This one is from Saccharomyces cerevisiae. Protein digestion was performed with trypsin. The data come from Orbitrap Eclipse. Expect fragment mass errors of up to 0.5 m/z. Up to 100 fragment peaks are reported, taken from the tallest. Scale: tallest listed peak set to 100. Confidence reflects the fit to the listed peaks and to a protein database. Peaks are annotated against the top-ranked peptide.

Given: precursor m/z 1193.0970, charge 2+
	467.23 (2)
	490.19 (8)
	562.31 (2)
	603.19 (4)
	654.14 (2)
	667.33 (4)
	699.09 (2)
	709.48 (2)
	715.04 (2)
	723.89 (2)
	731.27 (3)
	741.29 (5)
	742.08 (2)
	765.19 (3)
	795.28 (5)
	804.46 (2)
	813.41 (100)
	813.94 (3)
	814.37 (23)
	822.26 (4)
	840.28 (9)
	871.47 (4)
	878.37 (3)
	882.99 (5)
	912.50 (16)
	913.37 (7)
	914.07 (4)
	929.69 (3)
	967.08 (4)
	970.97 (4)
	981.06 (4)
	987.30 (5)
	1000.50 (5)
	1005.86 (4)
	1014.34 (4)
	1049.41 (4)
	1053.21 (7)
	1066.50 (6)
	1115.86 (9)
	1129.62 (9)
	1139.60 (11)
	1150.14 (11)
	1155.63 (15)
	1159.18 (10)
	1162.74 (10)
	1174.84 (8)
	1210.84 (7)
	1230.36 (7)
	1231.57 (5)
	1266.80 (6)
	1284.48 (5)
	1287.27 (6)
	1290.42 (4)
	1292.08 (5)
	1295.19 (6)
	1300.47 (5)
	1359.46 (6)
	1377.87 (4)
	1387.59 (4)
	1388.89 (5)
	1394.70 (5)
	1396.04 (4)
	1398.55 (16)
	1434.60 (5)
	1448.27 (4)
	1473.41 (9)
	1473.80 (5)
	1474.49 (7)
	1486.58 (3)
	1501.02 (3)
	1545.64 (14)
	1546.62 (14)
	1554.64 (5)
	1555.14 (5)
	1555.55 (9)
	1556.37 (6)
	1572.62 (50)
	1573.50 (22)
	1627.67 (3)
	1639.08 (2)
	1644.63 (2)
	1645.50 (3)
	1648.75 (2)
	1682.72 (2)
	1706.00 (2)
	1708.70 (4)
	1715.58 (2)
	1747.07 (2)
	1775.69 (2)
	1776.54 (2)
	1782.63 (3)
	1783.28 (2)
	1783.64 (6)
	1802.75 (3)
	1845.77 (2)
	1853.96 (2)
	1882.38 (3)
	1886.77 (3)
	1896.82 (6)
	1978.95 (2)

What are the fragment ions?
490.19: y4
603.19: y5 +L
813.41: y7 +PL
912.50: y8 +V
1155.63: y10 +NE
1284.48: y11 +E
1398.55: y12 +N
1545.64: y13 +F
1644.63: y14 +V
1775.69: y15 +M
741.29: b6
840.28: b7 +V
987.30: b8 +F
1230.36: b10 +NE
1473.41: b12 +NE
1572.62: b13 +V
1782.63: b15 +PL
795.28: y7-H2O
1627.67: y14-NH3
822.26: b7-H2O
1554.64: b13-H2O
1555.55: b13-NH3
913.37: y8 isotope
1546.62: y13 isotope
1556.37: b13-NH3 isotope
1573.50: b13 isotope
1645.50: y14 isotope
1776.54: y15 isotope

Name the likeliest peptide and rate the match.
- FFIMAMVFNENEVPLLDLDK (99%)